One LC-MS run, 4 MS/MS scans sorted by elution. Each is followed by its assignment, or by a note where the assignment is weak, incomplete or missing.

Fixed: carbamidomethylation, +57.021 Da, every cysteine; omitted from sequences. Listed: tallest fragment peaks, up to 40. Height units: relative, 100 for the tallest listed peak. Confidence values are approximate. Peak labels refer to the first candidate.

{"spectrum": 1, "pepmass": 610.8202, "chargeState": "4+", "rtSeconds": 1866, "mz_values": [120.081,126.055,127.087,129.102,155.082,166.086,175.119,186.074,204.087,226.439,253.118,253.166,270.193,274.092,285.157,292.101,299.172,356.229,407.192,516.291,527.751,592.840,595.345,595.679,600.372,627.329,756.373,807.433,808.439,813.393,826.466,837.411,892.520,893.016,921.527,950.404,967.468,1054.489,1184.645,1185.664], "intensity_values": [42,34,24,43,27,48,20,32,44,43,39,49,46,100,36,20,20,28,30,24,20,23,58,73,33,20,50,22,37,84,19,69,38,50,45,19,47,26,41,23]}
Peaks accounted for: none
Best match: not identified

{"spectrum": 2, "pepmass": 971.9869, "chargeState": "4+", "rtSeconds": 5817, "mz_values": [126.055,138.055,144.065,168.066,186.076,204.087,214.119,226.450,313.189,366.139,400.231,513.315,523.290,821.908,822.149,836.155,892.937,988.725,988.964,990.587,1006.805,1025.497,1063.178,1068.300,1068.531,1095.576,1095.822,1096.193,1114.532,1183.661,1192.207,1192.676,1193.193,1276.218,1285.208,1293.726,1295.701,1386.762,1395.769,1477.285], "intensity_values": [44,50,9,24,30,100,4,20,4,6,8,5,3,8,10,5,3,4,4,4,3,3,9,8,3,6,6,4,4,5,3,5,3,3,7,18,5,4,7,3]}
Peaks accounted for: none
Best match: no confident match

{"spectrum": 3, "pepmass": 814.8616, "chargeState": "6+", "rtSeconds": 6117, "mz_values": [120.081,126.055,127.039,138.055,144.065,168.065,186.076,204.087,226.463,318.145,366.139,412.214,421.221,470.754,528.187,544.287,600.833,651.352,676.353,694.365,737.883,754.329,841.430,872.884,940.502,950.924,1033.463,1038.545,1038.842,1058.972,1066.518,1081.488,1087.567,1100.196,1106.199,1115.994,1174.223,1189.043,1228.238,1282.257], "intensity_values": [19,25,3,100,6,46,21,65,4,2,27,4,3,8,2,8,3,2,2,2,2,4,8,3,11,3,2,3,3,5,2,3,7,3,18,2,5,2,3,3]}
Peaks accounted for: none
Best match: no reliable match

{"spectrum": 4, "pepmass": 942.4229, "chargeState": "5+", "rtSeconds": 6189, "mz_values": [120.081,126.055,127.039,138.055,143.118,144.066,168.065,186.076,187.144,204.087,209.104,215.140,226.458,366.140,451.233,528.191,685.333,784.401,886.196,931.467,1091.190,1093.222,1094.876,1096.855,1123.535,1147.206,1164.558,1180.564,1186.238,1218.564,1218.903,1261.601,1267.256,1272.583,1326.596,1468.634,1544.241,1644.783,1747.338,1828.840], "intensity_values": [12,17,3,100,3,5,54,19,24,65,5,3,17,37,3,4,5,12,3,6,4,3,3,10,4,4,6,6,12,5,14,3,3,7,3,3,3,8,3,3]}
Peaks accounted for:
138.055	oxonium HexNAc fragment
204.087	oxonium HexNAc
168.065	oxonium HexNAc-2H2O
366.140	oxonium HexHexNAc
187.144	LT-CO internal
186.076	oxonium HexNAc-H2O
1218.903	Y3^3+ 13C
120.081	immonium F
784.401	b7
1096.855	Y1^3+
1644.783	Y1^2+
1272.583	Y4^3+
931.467	b8
1164.558	Y2^3+
209.104	b2
685.333	b6
1218.564	Y3^3+
144.066	oxonium HexNAc fragment
528.191	oxonium Hex2HexNAc
215.140	LT internal
451.233	b4
Best match: HAELSFVFLTDGVTGN(+1622.58)DSLHESAHSMRK
Confidence in the match: 0.90

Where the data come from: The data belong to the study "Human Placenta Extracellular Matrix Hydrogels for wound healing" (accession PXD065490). The biological source of the sample is Homo sapiens. Placental ECM proteins extracted, trypsin digested, C18 desalted; label-free reverse-phase nanoLC (Vanquish Neo) on Orbitrap Exploris 480 with FAIMS Pro. Recorded for this sample: material: decellularized placental extracellular matrix. The proteins were cleaved with trypsin. For these measurements the instrument was Orbitrap Exploris 480.